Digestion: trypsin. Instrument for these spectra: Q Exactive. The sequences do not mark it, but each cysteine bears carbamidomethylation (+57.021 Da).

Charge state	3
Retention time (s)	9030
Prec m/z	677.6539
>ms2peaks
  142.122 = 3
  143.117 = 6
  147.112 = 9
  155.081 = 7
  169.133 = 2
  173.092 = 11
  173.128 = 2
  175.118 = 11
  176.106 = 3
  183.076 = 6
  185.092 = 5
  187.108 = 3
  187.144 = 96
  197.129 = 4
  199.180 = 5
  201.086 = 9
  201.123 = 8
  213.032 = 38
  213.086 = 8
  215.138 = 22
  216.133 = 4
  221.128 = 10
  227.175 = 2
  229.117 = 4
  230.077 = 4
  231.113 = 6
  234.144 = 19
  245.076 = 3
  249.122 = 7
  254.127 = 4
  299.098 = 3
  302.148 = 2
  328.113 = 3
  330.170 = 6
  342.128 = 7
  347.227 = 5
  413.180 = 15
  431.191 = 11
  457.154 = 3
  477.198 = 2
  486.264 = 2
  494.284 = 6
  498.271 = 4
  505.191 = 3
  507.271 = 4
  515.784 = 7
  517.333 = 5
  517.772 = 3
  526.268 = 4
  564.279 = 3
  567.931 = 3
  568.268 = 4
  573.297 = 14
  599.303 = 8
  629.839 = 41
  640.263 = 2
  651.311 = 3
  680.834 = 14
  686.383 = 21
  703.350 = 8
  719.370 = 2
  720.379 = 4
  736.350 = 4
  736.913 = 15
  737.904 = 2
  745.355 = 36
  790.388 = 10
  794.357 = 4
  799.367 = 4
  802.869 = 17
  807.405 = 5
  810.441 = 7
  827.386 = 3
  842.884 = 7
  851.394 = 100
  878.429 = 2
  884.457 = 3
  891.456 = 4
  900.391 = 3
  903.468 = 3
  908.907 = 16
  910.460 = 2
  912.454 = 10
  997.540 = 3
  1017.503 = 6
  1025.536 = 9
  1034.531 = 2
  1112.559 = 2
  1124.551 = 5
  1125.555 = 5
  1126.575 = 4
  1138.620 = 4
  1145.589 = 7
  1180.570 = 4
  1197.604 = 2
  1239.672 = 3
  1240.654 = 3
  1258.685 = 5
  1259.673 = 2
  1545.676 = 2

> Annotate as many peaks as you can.
* 175.12 = y1
* 494.28 = y3
* 720.38 = y5
* 807.41 = y6
* 1034.53 = y8
* 517.77 = y8 2+
* 1197.60 = y9
* 599.30 = y9 2+
* 680.83 = y10 2+
* 745.36 = y11 2+
* 802.87 = y12 2+
* 851.39 = y13 2+
* 567.93 = y13 3+
* 908.91 = y14 2+
* 215.14 = b2
* 703.35 = y5-NH3
* 790.39 = y6-NH3
* 903.47 = y7-NH3
* 1017.50 = y8-NH3
* 1180.57 = y9-NH3
* 736.35 = y11-H2O 2+
* 794.36 = y12-NH3 2+
* 842.88 = y13-NH3 2+
* 900.39 = y14-NH3 2+
* 197.13 = b2-H2O
* 187.14 = a2
* 173.13 = internal-LS-CO
* 185.09 = internal-SP
* 201.12 = internal-LS
* 213.09 = internal-DP
* 229.12 = internal-LD
* 245.08 = internal-DE
* 328.11 = internal-DPD
* 342.13 = internal-PDE
* 457.15 = internal-DPDE
* 477.20 = internal-SPEY
* 505.19 = internal-PDEY
* 568.27 = y13 3+ M+1

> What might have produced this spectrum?
TLDPDEYYNLSPEYRR [almost certain]